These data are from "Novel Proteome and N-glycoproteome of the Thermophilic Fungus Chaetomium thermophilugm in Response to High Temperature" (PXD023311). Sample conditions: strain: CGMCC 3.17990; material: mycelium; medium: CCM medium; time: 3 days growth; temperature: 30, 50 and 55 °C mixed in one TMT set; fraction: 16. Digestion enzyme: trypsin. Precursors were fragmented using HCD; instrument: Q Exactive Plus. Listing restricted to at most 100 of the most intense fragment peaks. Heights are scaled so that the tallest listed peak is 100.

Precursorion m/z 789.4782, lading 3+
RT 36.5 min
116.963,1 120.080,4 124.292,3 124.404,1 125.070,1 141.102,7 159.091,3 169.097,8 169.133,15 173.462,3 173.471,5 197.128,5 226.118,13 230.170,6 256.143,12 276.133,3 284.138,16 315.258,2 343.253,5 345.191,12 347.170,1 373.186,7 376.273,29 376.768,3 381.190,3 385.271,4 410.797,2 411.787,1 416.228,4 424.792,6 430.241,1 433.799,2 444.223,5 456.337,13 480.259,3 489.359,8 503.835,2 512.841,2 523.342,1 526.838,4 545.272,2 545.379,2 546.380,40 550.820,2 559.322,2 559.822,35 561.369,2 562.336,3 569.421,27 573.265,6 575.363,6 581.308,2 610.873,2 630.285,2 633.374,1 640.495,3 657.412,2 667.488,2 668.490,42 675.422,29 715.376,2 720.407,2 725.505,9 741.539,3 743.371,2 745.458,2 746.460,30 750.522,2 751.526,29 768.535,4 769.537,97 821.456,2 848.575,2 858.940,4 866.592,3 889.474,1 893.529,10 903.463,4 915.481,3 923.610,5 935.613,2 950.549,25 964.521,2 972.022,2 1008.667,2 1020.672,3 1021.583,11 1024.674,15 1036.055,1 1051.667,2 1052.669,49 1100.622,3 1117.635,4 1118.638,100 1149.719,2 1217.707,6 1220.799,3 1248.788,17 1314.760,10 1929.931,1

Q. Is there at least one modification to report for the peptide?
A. Yes, it carries a TMT 6/10/11-plex tag on the N-terminus and a TMT 6/10/11-plex tag on K18.

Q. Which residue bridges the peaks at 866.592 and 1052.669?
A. Gap of 186.077 observed, consistent with residue mass 186.079 for tryptophan (W).

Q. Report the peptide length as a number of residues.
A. The peptide has 18 residues.

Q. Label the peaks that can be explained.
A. {"y9": 1118.638, "b5": 769.537, "b7": 1052.669, "b4": 668.490, "y3": 546.380, "y9 2+": 559.822, "y5": 746.460, "y4": 675.422, "b5-H2O": 751.526, "y1": 376.273, "b3": 569.421, "y7": 950.549, "b9": 1248.788, "internal PW": 284.138, "internal PV-CO": 169.133, "a7": 1024.674, "internal PAG": 226.118, "b2": 456.337, "internal PW-CO": 256.143, "y8": 1021.583, "y11": 1314.760, "y6": 893.529, "internal PA": 169.097, "y2": 489.359, "internal PA-CO": 141.102, "internal PAGF": 373.186, "tag ion": 230.170, "internal PAGFAE": 573.265, "y10": 1217.707, "internal PV": 197.128, "internal PAGFA": 444.223, "b1": 343.253, "F immonium": 120.080, "internal PWPV": 480.259, "y9-H2O": 1100.622, "a9": 1220.799, "internal AGF": 276.133, "W immonium": 159.091, "a5": 741.539, "a4": 640.495, "internal PWP": 381.190, "b6": 866.592, "b6-H2O": 848.575, "y9-H2O 2+": 550.820, "b8": 1149.719, "y4-H2O": 657.412, "a1": 315.258, "internal AGFA": 347.170}

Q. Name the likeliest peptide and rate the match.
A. [+229.1629]-LLLVTPWPVPAGFAEGLK[+229.1629] (confidence 99%)

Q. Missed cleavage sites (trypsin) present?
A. Zero.

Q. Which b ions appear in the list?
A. b1, b2, b3, b4, b5, b6, b7, b8 and b9.